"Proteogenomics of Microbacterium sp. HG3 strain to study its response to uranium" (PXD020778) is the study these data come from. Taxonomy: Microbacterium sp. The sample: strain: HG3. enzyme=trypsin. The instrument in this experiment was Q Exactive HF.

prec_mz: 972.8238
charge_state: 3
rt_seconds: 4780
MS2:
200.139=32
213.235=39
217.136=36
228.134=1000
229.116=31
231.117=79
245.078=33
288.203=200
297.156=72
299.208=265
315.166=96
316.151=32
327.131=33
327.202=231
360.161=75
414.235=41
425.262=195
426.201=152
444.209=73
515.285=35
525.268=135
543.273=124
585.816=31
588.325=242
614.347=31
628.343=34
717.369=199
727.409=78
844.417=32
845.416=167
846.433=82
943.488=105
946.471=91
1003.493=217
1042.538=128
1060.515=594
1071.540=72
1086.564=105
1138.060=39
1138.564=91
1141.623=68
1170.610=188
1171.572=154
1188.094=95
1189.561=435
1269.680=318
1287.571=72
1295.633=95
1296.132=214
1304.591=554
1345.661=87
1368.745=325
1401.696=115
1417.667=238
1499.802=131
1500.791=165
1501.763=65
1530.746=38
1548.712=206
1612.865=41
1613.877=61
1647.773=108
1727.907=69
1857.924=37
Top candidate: AGVVSEVSADRVVVMLDEGGTQEYHLR (confidence 0.99)
Modified residues: none; Precursor error: +1.7 ppm; Share of listed intensity explained: 79%; Backbone bonds with an ion: 20 of 26; Neutral mass: 2915.450 Da; Order not shown by the fragments: A1-V3, S8-R11, L26-R27
Marked peaks: 200.139 a3 | 228.134 b3 | 231.117 internal VM | 245.078 internal DE | 288.203 y2 | 299.208 a4 | 316.151 internal VSE | 327.202 b4 | 360.161 internal MLD | 414.235 b5 | 425.262 y3 | 515.285 a6 | 525.268 b6-H2O | 543.273 b6 | 585.816 b12 2+ | 588.325 y4 | 717.369 y5 | 845.416 y6 | 946.471 y7 | 1003.493 y8 | 1060.515 y9 | 1071.540 b11 | 1138.060 y20 2+ | 1138.564 y20 2+ 13C | 1170.610 b12 | 1189.561 y10 | 1269.680 b13 | 1287.571 y11-NH3 | 1295.633 y23 2+ | 1296.132 y23 2+ 13C | 1304.591 y11 | 1368.745 b14 | 1417.667 y12 | 1499.802 b15 | 1548.712 y13 | 1612.865 b16 | 1613.877 b16 13C | 1647.773 y14 | 1727.907 b17